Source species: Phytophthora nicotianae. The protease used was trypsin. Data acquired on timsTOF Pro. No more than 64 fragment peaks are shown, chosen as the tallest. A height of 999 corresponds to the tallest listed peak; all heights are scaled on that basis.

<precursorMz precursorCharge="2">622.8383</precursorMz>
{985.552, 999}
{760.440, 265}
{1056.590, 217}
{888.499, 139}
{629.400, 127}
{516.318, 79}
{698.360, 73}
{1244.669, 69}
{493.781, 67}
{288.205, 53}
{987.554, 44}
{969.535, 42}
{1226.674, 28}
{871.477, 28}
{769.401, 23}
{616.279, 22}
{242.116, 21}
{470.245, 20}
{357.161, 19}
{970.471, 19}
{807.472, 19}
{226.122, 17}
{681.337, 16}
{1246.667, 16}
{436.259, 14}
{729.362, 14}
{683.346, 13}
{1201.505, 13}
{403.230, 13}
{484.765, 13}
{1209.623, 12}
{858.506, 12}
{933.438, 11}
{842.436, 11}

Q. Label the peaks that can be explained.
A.
242.116 → b3-H2O
288.205 → y2
357.161 → internal-PQM
403.230 → y3
470.245 → internal-PQMI
484.765 → y8-NH3^2+
516.318 → y4
616.279 → b6
629.400 → y5
698.360 → internal-PQMILD
729.362 → b7
760.440 → y6
871.477 → y7-NH3
888.499 → y7
985.552 → y8
1056.590 → y9
1244.669 → precursor

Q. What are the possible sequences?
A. STAPQMILDLR
Confidence: near certain, 99%

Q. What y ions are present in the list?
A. y2, y3, y4, y5, y6, y7, y8 and y9.

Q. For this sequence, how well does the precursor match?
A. Calculated m/z: 622.8370; error: +2.1 ppm.

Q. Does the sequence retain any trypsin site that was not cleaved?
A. No.